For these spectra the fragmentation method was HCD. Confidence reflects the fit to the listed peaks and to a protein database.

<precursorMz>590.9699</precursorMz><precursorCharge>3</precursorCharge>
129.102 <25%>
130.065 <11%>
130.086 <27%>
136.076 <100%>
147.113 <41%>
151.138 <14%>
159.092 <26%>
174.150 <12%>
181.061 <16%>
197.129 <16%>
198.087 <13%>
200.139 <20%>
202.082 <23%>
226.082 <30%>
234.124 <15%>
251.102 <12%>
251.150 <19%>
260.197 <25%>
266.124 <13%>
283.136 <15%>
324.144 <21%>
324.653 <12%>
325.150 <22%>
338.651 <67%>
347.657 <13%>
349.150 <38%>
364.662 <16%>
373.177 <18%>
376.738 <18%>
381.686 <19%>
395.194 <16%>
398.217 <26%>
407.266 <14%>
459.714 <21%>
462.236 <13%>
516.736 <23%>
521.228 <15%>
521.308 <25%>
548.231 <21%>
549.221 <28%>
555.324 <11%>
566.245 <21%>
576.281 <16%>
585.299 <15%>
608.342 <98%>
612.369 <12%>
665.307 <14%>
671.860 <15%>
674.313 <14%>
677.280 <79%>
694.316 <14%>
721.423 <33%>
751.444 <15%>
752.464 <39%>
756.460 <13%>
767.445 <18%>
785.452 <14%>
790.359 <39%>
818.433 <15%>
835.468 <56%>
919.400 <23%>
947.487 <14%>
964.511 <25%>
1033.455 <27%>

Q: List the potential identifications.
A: QNWHQLENLSNFIK
P(correct): 99%
Also possible: n/a

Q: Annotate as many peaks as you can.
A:
129.102  y1-H2O
130.086  y1-NH3
147.113  y1
159.092  W immonium
202.082  internal-SN
226.082  b2-NH3
260.197  y2
266.124  internal-HQ
324.144  internal-WH
338.651  b5-H2O^2+
347.657  b5^2+
349.150  internal-SNF
395.194  b6-H2O^2+
407.266  y3
459.714  b7-H2O^2+
462.236  internal-LSNF
516.736  b8-H2O^2+
521.308  y4
549.221  b4-NH3
566.245  b4
585.299  parent-NH3^3+
608.342  y5
671.860  y11^2+
674.313  b11-NH3^2+
677.280  b5-NH3
721.423  y6
790.359  b6-NH3
835.468  y7
919.400  b7-NH3
947.487  y8-NH3
964.511  y8
1033.455  b8-NH3